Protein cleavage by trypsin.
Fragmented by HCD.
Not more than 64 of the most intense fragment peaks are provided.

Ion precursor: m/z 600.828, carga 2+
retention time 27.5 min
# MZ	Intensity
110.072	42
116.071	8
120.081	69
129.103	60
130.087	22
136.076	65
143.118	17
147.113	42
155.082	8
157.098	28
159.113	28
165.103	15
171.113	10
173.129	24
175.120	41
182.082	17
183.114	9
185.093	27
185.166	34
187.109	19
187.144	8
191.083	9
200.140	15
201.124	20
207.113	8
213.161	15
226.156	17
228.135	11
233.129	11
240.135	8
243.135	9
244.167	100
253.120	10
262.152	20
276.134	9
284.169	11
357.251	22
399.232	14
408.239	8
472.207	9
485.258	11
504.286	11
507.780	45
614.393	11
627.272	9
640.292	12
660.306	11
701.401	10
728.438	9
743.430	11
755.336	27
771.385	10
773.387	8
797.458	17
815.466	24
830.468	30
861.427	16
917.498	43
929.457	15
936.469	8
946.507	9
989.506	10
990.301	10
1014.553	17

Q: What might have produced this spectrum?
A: VSPSSEASVLPK 99%

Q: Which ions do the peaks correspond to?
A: [(244.167, "y2"), (129.103, "y1-H2O"), (507.780, "y10²⁺"), (917.498, "y9"), (147.113, "y1"), (830.468, "y8"), (159.113, "a2"), (130.087, "y1-NH3"), (357.251, "y3"), (187.109, "b2"), (226.156, "y2-H2O"), (1014.553, "y10"), (640.292, "b7-H2O"), (614.393, "y6"), (743.430, "y7"), (472.207, "internal-PSSEA")]

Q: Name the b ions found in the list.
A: b2.

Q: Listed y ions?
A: y1, y2, y3, y6, y7, y8, y9 and y10.

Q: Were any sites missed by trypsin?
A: Zero missed sites.

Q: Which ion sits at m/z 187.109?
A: m/z 187.109, ion b2, the first 2 residues (VS), charge 1+.